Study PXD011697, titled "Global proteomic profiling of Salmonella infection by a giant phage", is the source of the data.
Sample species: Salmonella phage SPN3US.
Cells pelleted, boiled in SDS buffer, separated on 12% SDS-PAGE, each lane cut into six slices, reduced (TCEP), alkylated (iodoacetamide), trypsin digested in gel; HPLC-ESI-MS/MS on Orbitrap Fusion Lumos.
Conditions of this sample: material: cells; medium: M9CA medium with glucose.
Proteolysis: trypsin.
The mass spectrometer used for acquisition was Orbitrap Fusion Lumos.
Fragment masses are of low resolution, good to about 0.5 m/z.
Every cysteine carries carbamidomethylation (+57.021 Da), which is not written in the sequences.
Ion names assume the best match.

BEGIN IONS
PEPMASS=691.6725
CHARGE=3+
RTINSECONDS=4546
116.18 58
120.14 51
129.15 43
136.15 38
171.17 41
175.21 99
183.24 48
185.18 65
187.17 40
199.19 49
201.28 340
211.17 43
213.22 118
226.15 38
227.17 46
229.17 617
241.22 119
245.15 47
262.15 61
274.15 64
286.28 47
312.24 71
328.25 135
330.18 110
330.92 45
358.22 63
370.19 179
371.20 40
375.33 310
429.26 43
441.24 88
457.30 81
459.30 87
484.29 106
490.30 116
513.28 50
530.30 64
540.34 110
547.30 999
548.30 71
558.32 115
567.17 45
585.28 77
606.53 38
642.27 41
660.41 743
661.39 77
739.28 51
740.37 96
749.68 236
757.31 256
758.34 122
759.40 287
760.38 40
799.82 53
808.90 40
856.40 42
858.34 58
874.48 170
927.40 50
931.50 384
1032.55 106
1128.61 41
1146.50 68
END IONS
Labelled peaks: 175.21 [y1 +R], 262.15 [y2 +S], 375.33 [y3 +L], 490.30 [y4 +D], 547.30 [y5 +G], 274.15 [y5++], 660.41 [y6 +I], 330.92 [y6++], 759.40 [y7 +V], 874.48 [y8 +D], 931.50 [y9 +G], 1032.55 [y10 +T], 1146.50 [y11 +N], 808.90 [y15++], 229.17 [b2 +VE], 328.25 [b3 +V], 457.30 [b4 +E], 558.32 [b5 +T], 927.40 [b8 +PE[+14.0157]E], 245.15 [y2-NH3], 358.22 [y3-NH3], 856.40 [y8-H2O], 1128.61 [y11-H2O], 211.17 [b2-H2O], 540.34 [b5-H2O], 201.28 [a2], 548.30 [y5 13C], 661.39 [y6 13C], 760.38 [y7 13C]
Best candidate: VEVETPE[+14.0157]ENTGDVIGDLSR (0.45) / VEVETPEE[+14.0157]NTGDVIGDLSR (0.45)
The site of the modification is ambiguous.